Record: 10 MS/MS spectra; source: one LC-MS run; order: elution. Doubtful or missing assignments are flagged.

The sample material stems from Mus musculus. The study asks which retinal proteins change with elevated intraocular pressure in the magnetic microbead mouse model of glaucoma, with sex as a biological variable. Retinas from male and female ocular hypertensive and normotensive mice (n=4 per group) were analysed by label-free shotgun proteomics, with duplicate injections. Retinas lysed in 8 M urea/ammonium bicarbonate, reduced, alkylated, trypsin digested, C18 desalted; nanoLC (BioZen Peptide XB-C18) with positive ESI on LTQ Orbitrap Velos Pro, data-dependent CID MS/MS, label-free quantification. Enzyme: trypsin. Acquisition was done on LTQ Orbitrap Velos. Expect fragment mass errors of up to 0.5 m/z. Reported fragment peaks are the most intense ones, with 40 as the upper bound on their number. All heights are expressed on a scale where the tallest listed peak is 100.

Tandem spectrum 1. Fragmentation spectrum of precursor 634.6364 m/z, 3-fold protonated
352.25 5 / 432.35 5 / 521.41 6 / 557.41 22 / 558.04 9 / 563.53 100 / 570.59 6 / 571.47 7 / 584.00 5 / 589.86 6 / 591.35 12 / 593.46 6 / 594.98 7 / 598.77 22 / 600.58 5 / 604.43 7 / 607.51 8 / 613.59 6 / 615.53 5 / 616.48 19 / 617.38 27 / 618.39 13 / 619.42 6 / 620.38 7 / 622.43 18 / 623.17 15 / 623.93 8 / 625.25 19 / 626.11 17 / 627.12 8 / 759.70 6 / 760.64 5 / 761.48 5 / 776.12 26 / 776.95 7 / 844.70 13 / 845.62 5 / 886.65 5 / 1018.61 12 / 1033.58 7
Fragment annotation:
y3 +RTR 432.35
y14++ 776.12
y15++ +H 844.70
y15+++ 563.53
b3 +TLH 352.25
y5-NH3 617.38
y5-NH3 isotope 618.39
Assignment: TLHSDNEGSVIDDSRTR 90%

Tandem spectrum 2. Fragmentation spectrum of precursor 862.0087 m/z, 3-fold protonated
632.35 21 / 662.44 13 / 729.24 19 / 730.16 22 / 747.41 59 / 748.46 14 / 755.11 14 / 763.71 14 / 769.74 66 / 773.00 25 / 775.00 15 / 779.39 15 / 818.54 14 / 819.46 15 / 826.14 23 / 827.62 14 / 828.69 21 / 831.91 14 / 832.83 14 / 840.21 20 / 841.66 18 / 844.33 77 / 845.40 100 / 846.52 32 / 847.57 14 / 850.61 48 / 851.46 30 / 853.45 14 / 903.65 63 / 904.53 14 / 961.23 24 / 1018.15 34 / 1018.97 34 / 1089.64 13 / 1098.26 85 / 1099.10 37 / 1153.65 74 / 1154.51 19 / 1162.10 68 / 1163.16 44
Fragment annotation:
y10++ 632.35
y12++ +GH 729.24
y13++ +S 773.00
y15++ +NF 903.65
y16++ +D 961.23
y17++ +N 1018.15
y18++ +C(cam) 1098.26
y19++ +Q 1162.10
b6 779.39
Assignment: TC(cam)QC(cam)NDNFSGHNC(cam)GTC(cam)RPGWR 90%

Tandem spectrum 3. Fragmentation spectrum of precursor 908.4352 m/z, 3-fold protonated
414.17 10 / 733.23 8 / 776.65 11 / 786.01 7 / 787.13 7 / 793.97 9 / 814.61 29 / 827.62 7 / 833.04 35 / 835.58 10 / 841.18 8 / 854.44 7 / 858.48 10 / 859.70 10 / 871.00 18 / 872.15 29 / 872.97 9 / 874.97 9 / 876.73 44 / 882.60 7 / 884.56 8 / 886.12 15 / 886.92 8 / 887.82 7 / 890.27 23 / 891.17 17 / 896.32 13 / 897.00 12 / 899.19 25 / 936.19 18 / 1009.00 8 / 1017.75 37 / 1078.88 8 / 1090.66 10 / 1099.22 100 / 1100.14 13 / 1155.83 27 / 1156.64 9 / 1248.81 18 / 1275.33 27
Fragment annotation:
y7 858.48
y14++ 814.61
y15++ +D 872.15
y16++ +K 936.19
y17++ +Y 1017.75
y18++ +Y 1099.22
y18+++ 733.23
y19++ +I 1155.83
y20++ +W 1248.81
y20+++ 833.04
y21+++ +N 871.00
b3 +LNW 414.17
b21++ 1275.33
b14-H2O++ 874.97
Assignment: LNWIYYKDQTGNNRVFYGNSDR 90%

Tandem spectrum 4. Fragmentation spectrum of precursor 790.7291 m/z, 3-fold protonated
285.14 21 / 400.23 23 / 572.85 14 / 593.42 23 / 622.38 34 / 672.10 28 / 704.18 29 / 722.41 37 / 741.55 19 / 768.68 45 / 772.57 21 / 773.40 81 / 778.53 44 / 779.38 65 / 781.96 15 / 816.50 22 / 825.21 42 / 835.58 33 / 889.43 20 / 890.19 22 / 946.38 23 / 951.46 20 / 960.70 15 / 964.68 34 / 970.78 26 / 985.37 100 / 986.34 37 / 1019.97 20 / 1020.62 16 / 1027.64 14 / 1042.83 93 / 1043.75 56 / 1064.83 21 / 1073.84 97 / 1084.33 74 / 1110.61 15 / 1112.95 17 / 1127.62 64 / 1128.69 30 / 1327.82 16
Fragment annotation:
y5 593.42
y6 +E 722.41
y7 +L 835.58
y8 +E 964.68
y9 +Y 1127.62
y11 +TV 1327.82
y20++ 1073.84
b9 816.50
b12++ +KVT 572.85
b13++ +V 622.38
b14++ +Y 704.18
b15++ +E 768.68
b16++ +L 825.21
b17++ +E 889.43
b18++ +N 946.38
b19++ +F 1019.97
b20++ +Q 1084.33
b21++ +G 1112.95
y9-NH3 1110.61
y20-H2O++ 1064.83
y9 isotope 1128.69
Assignment: SHGGLGGSYKVTVYELENFQGK 99%

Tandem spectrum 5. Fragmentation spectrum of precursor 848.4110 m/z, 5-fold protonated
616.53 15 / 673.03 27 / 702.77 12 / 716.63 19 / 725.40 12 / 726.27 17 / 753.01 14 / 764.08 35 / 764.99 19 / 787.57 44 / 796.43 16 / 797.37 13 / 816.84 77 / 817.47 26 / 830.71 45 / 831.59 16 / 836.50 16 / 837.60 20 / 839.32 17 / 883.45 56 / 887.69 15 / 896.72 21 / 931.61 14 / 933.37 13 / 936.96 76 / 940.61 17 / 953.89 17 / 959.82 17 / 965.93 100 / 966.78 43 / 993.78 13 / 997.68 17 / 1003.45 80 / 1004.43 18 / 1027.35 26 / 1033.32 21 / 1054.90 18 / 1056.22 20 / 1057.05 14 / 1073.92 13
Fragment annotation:
y22+++ 764.08
y23+++ +A 787.57
y24+++ +S 816.84
y26+++ +SL 883.45
y29+++ +LSC(cam) 1003.45
b11++ 616.53
b12++ +L 673.03
b13++ +S 716.63
b14++ +C(cam) 796.43
b16++ +SL 896.72
Assignment: YRLPSNVDQSALSC(cam)SLSADGMLTFSGPKVQSGLDAGHSER 90%

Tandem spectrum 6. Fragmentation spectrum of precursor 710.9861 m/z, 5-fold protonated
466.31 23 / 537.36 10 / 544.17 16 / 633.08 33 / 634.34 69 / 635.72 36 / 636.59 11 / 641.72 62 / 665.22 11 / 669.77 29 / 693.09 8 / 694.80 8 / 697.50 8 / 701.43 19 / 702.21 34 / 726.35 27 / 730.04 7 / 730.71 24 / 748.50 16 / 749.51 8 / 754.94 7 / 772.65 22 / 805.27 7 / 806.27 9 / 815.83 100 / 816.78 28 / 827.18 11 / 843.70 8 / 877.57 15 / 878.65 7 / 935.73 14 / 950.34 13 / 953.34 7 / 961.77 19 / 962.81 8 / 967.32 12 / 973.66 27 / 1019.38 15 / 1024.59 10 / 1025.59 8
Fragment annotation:
y4 466.31
y5 +A 537.36
y6 +P 634.34
y7 +N 748.50
y8 +E 877.57
y9 +F 1024.59
y12++ +LHL 694.80
y17++ 961.77
y17+++ 641.72
y18++ +D 1019.38
b11++ 633.08
b12++ +H 701.43
b14++ +ID 815.83
b17++ +GPD 950.34
y7 isotope 749.51
y8 isotope 878.65
y9 isotope 1025.59
Assignment: RSDILLSLRPLHIDGPDHKLHLFENPAFSGR 90%

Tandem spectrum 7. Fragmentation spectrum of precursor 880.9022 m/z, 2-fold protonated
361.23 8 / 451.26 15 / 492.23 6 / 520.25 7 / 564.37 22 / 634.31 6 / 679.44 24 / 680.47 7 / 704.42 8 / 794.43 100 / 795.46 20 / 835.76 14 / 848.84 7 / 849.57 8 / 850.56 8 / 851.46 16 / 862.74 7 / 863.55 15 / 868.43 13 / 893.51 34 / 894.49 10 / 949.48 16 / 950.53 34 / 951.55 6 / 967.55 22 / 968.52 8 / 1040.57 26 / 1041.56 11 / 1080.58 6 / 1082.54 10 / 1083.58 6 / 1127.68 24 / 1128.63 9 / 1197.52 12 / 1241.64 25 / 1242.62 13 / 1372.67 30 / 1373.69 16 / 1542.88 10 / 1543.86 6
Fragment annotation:
y8 850.56
b12 1372.67
b4-NH3 492.23
b7-H2O 893.51
b8-H2O 950.53
b7-H2O isotope 894.49
b8-H2O isotope 951.55
b12 isotope 1373.69
Assignment: GYKC(cam)LEC(cam)GDAFALEK 80%

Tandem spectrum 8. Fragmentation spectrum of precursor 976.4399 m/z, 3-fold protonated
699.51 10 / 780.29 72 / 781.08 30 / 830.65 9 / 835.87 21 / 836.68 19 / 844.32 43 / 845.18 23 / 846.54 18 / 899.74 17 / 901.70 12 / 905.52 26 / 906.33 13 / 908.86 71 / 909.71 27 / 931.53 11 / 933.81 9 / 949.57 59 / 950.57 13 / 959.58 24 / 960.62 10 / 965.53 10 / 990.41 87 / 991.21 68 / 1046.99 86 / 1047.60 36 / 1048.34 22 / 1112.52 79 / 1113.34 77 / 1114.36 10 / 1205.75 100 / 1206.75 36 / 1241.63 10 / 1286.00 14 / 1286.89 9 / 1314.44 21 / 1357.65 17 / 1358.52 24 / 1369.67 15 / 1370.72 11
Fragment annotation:
y12++ 780.29
y13++ +Q 844.32
y14++ +E 908.86
y15++ +Y 990.41
y16++ +L 1046.99
y21+++ 905.52
b8 949.57
b10 +YE 1241.63
b11 +Q 1369.67
b8-H2O 931.53
b9 or y17++ 1112.52
b8 isotope 950.57
b11 isotope 1370.72
Assignment: VDSGC(cam)WMLYEQPNFTGC(cam)QYFLRR 60%

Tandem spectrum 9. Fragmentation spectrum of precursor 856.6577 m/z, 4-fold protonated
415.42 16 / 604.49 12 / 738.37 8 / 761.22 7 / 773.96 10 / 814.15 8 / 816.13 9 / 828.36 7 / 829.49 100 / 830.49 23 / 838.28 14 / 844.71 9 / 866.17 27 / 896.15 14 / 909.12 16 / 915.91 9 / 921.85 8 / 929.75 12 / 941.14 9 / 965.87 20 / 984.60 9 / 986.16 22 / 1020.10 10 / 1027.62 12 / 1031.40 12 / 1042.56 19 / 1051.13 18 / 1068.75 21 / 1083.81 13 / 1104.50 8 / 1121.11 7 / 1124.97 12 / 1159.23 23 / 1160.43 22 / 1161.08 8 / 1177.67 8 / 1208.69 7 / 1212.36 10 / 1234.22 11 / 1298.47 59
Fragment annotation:
y5 604.49
y7 +PQ 829.49
y7++ 415.42
y9 +FQ 1104.50
y22+++ 896.15
y26+++ 1068.75
b6 738.37
b18++ 1124.97
b20++ +AF 1234.22
b21++ +Q 1298.47
b23+++ +PQ 941.14
b26+++ +MQA 1051.13
y7 isotope 830.49
Assignment: GYQYLLEPGDFRHWNEWGAFQPQMQAVR 90%

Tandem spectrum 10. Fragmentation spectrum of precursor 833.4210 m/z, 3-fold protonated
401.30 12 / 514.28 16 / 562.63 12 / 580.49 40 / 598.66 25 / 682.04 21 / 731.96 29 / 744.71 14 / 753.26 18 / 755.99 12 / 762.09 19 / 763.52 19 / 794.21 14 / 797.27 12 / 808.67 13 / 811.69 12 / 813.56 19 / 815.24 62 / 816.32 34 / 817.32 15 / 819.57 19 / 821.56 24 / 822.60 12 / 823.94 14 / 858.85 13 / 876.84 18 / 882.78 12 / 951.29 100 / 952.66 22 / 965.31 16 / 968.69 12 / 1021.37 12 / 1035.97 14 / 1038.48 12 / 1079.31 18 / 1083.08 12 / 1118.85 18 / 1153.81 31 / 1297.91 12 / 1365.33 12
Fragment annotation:
y8 819.57
y9 +G 876.84
y18++ 951.29
b7 598.66
b9 +PL 808.67
b11 +FY 1118.85
y14-H2O++ 682.04
b7-H2O 580.49
b24-H2O++ 1153.81
Assignment: GLSGLGIPLFYGSSC(cam)LGGPTGFQGR 90%